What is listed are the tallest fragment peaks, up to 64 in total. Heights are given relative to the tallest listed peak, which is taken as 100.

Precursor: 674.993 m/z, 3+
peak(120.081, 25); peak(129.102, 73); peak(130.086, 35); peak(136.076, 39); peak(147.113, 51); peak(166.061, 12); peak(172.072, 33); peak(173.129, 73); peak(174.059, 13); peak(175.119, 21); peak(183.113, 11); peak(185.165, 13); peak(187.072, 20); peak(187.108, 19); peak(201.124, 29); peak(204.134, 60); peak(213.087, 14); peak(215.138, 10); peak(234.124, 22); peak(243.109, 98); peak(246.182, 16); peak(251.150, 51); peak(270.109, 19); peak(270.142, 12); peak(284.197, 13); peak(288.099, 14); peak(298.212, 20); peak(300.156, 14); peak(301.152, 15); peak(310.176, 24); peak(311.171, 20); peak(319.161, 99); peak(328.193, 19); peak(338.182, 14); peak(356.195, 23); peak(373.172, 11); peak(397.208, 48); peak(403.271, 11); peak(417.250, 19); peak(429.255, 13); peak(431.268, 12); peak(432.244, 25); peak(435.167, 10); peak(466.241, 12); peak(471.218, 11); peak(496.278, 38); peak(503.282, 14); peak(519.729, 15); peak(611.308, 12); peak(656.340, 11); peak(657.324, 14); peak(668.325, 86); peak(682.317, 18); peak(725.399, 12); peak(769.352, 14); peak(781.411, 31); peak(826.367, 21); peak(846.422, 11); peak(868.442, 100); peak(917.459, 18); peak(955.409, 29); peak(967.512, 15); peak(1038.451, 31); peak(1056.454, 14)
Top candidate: LHSGATDSGETVSIGDVSYK
Probability correct: 99%
Modified residues: none
Monoisotopic mass: 2021.9542 Da
Explained intensity: 54%
Backbone bonds with an ion: 16 of 19
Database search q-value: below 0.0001
Neutral mass: 2021.957 Da
Termini: one end was not made by the enzyme
Stretches of unproven order: L1-H2, G4-A5, T6-D7
Interpreted peaks:
  147.113 y1
  310.176 y2
  397.208 y3
  496.278 y4
  611.308 y5
  668.325 y6
  781.411 y7
  868.442 y8
  967.512 y9
  251.150 b2
  338.182 b3
  466.241 b5
  682.317 b7
  769.352 b8
  826.367 b9
  955.409 b10
  1056.454 b11
  129.102 y1-H2O
  130.086 y1-NH3
  1038.451 b11-H2O
  519.729 b11-H2O 2+
  173.129 int. TV-CO
  183.113 int. TV-H2O
  187.072 int. GE
  187.108 int. VS
  201.124 int. TV
  373.172 int. SIGD
  136.076 immonium Y

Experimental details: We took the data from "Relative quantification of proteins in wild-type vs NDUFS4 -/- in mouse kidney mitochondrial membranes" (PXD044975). This sample is of Mus musculus origin. Sample conditions: material: kidney mitochondrial membranes; genotype: wild type; health: healthy; time: age 4-5 weeks. Proteins were digested with trypsin. Peptides were fragmented with HCD and the spectra were recorded on Q Exactive HF.